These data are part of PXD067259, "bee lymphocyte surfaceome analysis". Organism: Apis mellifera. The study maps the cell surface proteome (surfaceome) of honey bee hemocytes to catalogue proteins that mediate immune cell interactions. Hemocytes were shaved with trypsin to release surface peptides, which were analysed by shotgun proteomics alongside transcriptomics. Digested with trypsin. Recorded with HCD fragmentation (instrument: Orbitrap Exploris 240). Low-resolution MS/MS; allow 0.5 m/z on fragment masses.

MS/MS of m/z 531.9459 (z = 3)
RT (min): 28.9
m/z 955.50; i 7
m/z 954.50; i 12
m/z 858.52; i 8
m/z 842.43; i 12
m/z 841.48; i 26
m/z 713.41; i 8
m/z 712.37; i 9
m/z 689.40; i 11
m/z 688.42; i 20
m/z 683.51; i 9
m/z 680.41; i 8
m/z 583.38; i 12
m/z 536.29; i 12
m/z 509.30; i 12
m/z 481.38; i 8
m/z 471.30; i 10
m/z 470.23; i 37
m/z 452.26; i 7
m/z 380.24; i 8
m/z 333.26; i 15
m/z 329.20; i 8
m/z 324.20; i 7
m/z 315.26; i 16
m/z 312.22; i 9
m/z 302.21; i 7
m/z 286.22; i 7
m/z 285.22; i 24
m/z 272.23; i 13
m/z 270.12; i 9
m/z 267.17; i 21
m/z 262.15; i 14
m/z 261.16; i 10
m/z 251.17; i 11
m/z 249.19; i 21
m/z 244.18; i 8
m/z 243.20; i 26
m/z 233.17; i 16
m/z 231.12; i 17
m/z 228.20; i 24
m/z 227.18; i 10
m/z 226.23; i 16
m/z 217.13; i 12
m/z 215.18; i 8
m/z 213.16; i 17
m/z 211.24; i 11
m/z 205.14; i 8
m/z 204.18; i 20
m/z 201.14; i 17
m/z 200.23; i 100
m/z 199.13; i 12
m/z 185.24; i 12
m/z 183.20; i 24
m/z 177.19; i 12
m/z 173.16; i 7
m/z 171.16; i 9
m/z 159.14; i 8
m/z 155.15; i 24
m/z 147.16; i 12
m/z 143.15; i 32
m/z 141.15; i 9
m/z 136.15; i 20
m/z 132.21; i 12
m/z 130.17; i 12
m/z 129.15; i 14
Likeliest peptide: NLGINQLEEIHEGK
Assignment confidence: 99%
Mods: none | Formula: C68H112N20O24 | Calculated mass: 1592.8158 Da | Error: +0.0 ppm | Matched intensity: 44% | Cleavages seen: 10 of 13 | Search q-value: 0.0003 | From protein: Cytosol aminopeptidase (LOC552109, A0A7M7IS14) | Protein positions: 100-113 | Precursor neutral mass: 1592.816 Da | Residues the ladder does not order: N1-L2, I4-Q6
Peak labels:
m/z 955.50; i 7; annotation y8 M+1
m/z 954.50; i 12; annotation y8
m/z 858.52; i 8; annotation ?
m/z 842.43; i 12; annotation y7 M+1
m/z 841.48; i 26; annotation y7
m/z 713.41; i 8; annotation ?
m/z 712.37; i 9; annotation y6
m/z 689.40; i 11; annotation ?
m/z 688.42; i 20; annotation ?
m/z 683.51; i 9; annotation ?
m/z 680.41; i 8; annotation ?
m/z 583.38; i 12; annotation y5
m/z 536.29; i 12; annotation ?
m/z 509.30; i 12; annotation ?
m/z 481.38; i 8; annotation ?
m/z 471.30; i 10; annotation y4 M+1
m/z 470.23; i 37; annotation y4
m/z 452.26; i 7; annotation y4-H2O
m/z 380.24; i 8; annotation b4-H2O
m/z 333.26; i 15; annotation y3
m/z 329.20; i 8; annotation ?
m/z 324.20; i 7; annotation ?
m/z 315.26; i 16; annotation y3-H2O
m/z 312.22; i 9; annotation ?
m/z 302.21; i 7; annotation ?
m/z 286.22; i 7; annotation ?
m/z 285.22; i 24; annotation b3
m/z 272.23; i 13; annotation ?
m/z 270.12; i 9; annotation ?
m/z 267.17; i 21; annotation b3-H2O
m/z 262.15; i 14; annotation ?
m/z 261.16; i 10; annotation ?
m/z 251.17; i 11; annotation ?
m/z 249.19; i 21; annotation ?
m/z 244.18; i 8; annotation ?
m/z 243.20; i 26; annotation ?
m/z 233.17; i 16; annotation ?
m/z 231.12; i 17; annotation ?
m/z 228.20; i 24; annotation b2
m/z 227.18; i 10; annotation ?
m/z 226.23; i 16; annotation ?
m/z 217.13; i 12; annotation ?
m/z 215.18; i 8; annotation ?
m/z 213.16; i 17; annotation ?
m/z 211.24; i 11; annotation ?
m/z 205.14; i 8; annotation ?
m/z 204.18; i 20; annotation y2
m/z 201.14; i 17; annotation ?
m/z 200.23; i 100; annotation a2
m/z 199.13; i 12; annotation ?
m/z 185.24; i 12; annotation ?
m/z 183.20; i 24; annotation ?
m/z 177.19; i 12; annotation ?
m/z 173.16; i 7; annotation ?
m/z 171.16; i 9; annotation ?
m/z 159.14; i 8; annotation ?
m/z 155.15; i 24; annotation ?
m/z 147.16; i 12; annotation y1
m/z 143.15; i 32; annotation b3++
m/z 141.15; i 9; annotation ?
m/z 136.15; i 20; annotation ?
m/z 132.21; i 12; annotation ?
m/z 130.17; i 12; annotation ?
m/z 129.15; i 14; annotation y1-H2O